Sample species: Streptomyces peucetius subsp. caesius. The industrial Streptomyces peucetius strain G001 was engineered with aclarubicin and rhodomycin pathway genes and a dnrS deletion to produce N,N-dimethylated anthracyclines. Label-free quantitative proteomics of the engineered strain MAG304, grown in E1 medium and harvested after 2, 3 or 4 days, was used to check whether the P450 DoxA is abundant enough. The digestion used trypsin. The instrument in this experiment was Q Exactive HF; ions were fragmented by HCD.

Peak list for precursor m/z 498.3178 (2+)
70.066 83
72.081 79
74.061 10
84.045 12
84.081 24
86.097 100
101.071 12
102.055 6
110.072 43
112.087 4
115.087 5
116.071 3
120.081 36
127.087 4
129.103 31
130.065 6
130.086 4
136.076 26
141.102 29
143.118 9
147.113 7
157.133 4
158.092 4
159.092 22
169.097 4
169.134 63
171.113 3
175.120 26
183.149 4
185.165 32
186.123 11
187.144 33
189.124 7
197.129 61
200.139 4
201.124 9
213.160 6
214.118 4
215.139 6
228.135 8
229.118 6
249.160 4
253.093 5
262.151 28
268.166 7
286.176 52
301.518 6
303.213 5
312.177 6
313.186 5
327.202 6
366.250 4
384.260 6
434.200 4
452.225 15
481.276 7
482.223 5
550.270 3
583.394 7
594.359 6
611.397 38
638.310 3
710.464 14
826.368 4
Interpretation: [+57.0215]-KVVNIVPVA (prob. 0.75) or K[+57.0215]VVNIVPVA (prob. 0.10)
Organism: Streptomyces peucetius
Marked peaks (best match):
70.066 imm(P)
72.081 imm(V)
84.081 imm(K-NH3)
86.097 imm(L/I)
171.113 y2-H2O
186.123 b1
189.124 y2
268.166 b2-NH3
286.176 y3
313.186 int. VVN
327.202 int. VNI
366.250 b3-H2O
384.260 b3
481.276 b4-NH3
583.394 a5
594.359 b5-NH3
611.397 b5
710.464 b6